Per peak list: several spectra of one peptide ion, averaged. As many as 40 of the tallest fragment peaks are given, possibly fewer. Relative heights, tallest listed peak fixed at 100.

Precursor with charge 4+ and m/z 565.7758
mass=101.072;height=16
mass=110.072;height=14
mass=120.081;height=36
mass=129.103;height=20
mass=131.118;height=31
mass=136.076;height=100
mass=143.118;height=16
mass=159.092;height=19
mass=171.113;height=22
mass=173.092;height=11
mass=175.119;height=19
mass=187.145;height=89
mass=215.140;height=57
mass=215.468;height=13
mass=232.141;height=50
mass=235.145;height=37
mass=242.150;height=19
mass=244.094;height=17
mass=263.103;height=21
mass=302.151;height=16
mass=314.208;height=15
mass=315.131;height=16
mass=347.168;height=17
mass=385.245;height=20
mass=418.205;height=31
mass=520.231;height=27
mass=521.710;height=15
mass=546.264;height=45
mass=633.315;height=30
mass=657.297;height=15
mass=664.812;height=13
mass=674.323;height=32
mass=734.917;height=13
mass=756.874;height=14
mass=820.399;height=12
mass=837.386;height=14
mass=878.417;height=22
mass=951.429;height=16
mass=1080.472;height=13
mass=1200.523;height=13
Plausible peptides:
1) LQYVN(deam)EALKDEHWIC(cam)GQR - 90%
Modifications: deamidation on N5 and carbamidomethylation on C15; Explained intensity: 28%; Cleavages seen: 7 of 17
Matched peaks:
| m/z | ion |
|---|---|
| 101.072 | imm(Q) |
| 110.072 | imm(H) |
| 136.076 | imm(Y) |
| 159.092 | imm(W) |
| 175.119 | y1+ |
| 242.150 | b2+ |
| 520.231 | y4+ |
| 633.315 | y5+ |
| 664.812 | y10++ |
| 756.874 | y12++ |
| 1200.523 | y9+ |

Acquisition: The biological source of the sample is Escherichia coli. The data were collected using HCD fragmentation.